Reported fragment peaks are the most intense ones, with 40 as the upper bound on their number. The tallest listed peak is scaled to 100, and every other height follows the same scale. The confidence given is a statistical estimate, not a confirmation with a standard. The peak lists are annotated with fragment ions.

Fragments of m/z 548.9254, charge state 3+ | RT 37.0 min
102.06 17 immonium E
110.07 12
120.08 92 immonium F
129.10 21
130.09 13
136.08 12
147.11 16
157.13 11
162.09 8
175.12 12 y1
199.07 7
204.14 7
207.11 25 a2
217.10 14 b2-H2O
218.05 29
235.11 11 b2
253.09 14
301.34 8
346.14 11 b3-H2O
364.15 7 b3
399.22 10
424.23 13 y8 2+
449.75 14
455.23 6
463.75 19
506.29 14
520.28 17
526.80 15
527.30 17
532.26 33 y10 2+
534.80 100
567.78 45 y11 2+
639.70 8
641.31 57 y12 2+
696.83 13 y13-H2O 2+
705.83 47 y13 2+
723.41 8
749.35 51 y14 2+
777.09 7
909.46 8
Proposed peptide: FSEFASETGTAGRER
Reliability: 99%
Modified residues: none; Elemental formula: C69H105N21O26; Calculated mass: 1643.7540 Da; Precursor error: +0.2 ppm; Bond coverage: 7 of 14; Source protein: Spectrin beta chain (Sptbn4, Q8VIE5); Residues: 1765-1779; Protein's organism: Mus musculus; Neutral mass: 1643.754 Da; Order taken from the database: S6-E7, T8-E14

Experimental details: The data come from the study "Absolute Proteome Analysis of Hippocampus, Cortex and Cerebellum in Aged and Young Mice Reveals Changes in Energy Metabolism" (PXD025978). Origin (species): Mus musculus. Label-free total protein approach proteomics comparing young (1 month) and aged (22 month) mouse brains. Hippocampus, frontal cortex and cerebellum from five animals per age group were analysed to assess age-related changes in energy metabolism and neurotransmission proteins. Sample conditions: strain: C57BL/10J; extract: SDS lysate, MED FASP LysC and trypsin digest. Peptides were produced with trypsin as the protease. Acquisition details: instrument Q Exactive HF, fragmentation HCD.